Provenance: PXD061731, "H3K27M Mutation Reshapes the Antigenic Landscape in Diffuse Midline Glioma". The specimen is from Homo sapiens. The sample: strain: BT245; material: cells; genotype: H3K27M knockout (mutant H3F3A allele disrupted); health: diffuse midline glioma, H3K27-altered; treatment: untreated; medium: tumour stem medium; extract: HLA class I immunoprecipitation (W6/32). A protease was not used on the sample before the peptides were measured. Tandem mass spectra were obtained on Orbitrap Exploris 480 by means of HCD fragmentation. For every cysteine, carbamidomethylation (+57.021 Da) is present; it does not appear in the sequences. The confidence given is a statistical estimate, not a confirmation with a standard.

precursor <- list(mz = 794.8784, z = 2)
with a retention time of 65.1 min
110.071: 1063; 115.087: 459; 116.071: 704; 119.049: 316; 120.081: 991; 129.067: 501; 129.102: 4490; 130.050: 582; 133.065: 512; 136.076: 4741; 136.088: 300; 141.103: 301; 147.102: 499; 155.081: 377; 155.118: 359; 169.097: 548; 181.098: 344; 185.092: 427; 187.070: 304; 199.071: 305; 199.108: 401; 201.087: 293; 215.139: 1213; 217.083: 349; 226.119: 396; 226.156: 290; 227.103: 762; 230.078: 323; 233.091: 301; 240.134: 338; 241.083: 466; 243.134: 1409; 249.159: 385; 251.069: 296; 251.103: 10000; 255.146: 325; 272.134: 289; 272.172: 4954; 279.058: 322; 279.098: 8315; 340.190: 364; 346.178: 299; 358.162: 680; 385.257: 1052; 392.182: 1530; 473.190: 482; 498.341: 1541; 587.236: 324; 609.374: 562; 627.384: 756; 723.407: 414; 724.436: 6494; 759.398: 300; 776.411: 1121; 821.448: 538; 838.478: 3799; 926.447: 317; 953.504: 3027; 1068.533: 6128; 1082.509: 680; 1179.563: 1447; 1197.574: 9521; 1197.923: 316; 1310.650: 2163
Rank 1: DYIEDDNPELIRP - 0.99
PTMs: none
Bond coverage: 11 of 12
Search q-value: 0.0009
Source protein: Protein FAM107B (FAM107B, Q9H098)
Order not fixed by the main ion series: D1-Y2
Ions assigned:
  116.071 y1
  272.172 y2
  385.257 y3
  498.341 y4
  627.384 y5
  724.436 y6
  838.478 y7
  953.504 y8
  1068.533 y9
  1197.574 y10
  1310.650 y11
  279.098 b2
  392.182 b3
  255.146 y2-NH3
  609.374 y5-H2O
  821.448 y7-NH3
  1179.563 y10-H2O
  251.103 a2
  199.108 int. PE-CO
  215.139 int. IE-CO
  227.103 int. PE
  230.078 int. DN
  243.134 int. IE
  340.190 int. PEL
  358.162 int. IED
  473.190 int. IEDD
  136.076 Y immonium